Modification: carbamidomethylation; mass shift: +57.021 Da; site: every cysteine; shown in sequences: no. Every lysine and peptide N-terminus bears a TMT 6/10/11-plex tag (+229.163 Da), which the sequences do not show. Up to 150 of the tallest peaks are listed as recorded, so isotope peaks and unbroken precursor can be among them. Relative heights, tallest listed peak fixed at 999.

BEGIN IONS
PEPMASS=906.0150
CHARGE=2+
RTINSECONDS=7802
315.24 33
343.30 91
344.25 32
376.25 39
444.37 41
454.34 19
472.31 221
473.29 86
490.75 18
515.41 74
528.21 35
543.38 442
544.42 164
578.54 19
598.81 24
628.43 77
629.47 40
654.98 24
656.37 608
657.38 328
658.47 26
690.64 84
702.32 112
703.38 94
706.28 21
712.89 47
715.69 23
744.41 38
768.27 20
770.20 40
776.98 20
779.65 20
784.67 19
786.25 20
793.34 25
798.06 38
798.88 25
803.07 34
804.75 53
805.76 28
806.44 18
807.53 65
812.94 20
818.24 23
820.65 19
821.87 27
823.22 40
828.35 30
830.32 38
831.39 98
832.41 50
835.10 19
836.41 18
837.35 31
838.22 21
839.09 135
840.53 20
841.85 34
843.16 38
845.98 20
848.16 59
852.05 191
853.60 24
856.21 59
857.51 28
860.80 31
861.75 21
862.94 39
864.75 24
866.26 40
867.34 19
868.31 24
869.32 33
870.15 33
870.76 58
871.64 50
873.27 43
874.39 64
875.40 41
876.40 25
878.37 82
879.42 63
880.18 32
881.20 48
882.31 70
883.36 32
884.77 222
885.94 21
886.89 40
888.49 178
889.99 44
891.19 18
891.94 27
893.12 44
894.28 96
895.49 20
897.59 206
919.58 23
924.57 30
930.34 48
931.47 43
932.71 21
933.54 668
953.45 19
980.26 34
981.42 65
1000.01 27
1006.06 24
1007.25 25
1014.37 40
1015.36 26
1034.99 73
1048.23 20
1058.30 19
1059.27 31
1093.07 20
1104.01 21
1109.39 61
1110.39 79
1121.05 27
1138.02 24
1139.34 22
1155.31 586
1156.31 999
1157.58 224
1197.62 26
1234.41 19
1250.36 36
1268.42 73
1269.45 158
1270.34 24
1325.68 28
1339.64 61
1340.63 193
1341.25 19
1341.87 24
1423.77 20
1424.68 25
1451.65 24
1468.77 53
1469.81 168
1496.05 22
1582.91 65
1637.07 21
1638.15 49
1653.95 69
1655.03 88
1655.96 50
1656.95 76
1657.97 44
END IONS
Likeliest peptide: LEALPQVESQVAAAR
Match confidence: 99%
Lower-ranked matches: none in contention
Modifications: only the fixed ones
Molecular formula: C76[13C]4H136N21[15N]O25
Observed mass: 1810.015 Da
Residues the ladder does not order: P5-V7, S9-V11, A12-R15
Peak labels: 315.24 a1, 343.30 b1, 472.31 b2, 473.29 b2 iso1, 543.38 b3, 544.42 b3 iso1, 628.43 a4, 656.37 b4, 657.38 b4 iso1, 702.32 y7, 831.39 y8, 832.41 y8 iso1, 853.60 a6, 1339.64 y13, 1423.77 b11, 1468.77 y14

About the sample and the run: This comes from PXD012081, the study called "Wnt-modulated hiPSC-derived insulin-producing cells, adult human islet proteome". The sample under study is from Homo sapiens. Sample conditions: run type: fraction series; material: hiPSC-derived pancreatic endocrine cells and adult pancreatic islets (mixed in TMT pool); extract: basic pH reversed-phase peptide fraction. Cleaved with trypsin. For these measurements the instrument was Orbitrap Fusion and fragmentation was done by CID. Fragment tolerance: 0.5 m/z.